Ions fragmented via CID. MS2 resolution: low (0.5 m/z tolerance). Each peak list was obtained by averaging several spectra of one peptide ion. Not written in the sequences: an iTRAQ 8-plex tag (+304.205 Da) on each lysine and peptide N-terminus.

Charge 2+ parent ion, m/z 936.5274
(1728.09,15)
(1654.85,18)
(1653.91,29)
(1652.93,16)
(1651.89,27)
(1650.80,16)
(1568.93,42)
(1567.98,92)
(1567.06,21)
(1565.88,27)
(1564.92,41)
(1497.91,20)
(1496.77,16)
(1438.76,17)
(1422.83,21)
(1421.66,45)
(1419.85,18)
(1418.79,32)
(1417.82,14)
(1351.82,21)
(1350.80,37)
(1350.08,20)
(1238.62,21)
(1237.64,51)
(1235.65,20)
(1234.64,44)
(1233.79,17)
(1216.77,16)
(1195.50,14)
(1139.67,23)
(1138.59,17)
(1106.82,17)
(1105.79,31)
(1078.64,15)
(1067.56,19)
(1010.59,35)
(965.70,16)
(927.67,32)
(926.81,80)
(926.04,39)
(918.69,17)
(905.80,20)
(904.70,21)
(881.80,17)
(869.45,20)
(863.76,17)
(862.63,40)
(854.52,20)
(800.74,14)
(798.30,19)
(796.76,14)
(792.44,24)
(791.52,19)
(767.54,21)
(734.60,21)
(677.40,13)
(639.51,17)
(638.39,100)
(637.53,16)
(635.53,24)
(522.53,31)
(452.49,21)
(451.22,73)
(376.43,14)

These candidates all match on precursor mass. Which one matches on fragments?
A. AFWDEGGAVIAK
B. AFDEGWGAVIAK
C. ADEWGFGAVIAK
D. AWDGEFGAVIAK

B: AFDEGWGAVIAK.

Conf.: 99%
Fragment matches:
b3 638.39
y1 451.22
b9 1237.64
b11 1421.66
y9 1234.64
y6 862.63
b10 1350.80
b6 1010.59
y2 522.53
y8 1105.79
y3 635.53
b9 13C 1238.62
b4 767.54
y4 734.60
b10 13C 1351.82
b11 13C 1422.83
y9 13C 1235.65
b7 1067.56
b8 1138.59
y6 13C 863.76
b3 13C 639.51
y8 13C 1106.82
y9-H2O 1216.77
y11 1496.77
b1 376.43